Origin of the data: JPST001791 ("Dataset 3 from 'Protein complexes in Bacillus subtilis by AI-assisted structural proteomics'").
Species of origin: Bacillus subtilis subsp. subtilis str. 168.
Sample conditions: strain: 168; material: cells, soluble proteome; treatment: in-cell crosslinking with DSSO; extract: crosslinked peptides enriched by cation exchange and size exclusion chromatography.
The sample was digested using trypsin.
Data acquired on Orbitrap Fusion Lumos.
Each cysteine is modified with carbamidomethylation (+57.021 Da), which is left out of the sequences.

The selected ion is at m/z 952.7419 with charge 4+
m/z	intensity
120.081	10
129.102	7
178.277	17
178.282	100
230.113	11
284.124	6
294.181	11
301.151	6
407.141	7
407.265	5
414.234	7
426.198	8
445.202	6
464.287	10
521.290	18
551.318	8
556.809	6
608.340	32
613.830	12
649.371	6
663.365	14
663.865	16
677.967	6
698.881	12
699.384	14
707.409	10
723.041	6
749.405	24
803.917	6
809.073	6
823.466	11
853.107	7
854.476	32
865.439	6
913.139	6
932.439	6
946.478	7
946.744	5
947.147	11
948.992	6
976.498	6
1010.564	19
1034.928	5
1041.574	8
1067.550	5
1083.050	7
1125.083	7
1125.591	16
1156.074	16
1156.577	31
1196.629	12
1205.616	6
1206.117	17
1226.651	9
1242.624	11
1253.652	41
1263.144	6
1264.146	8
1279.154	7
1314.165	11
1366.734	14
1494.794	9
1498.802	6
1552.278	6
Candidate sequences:
1. DGKLPVVNFAAGGVATPADAALM[Oxidation]MQLGADGVFVGSGIFK (about even)
2. DGKLPVVNFAAGGVATPADAALMM[Oxidation]QLGADGVFVGSGIFK (about even)
These differ only in where the modification sits.
Protein match: Pyridoxal 5'-phosphate synthase subunit PdxS (pdxS, P37527)
Protein positions: 202-240
Protein's organism: Bacillus subtilis
Precursor neutral mass: 3806.938 Da
Fragment ions, assuming the first:
| m/z | ion |
|---|---|
| 294.181 | y2 |
| 407.265 | y3 |
| 464.287 | y4 |
| 551.318 | y5 |
| 608.340 | y6 |
| 707.409 | y7 |
| 854.476 | y8 |
| 1010.564 | y10 |
| 1125.591 | y11 |
| 1196.629 | y12 |
| 1253.652 | y13 |
| 1366.734 | y14 |
| 1494.794 | y15 |
| 1156.074 | y23++ |
| 301.151 | b3 |
| 414.234 | b4 |
| 823.466 | b8 |
| 1041.574 | b10 |
| 521.290 | b10++ |
| 556.809 | b11++ |
| 1226.651 | b13 |
| 613.830 | b13++ |
| 663.365 | b14++ |
| 698.881 | b15++ |
| 749.405 | b16++ |
| 129.102 | y1-H2O |
| 284.124 | b3-NH3 |
| 1083.050 | b23-H2O++ |
| 407.141 | M[Oxidation]MQ internal |
| 426.198 | PADAA internal |
| 120.081 | F immonium |
| 663.865 | b14++ isotope |
| 699.384 | b15++ isotope |
| 1156.577 | y23++ isotope |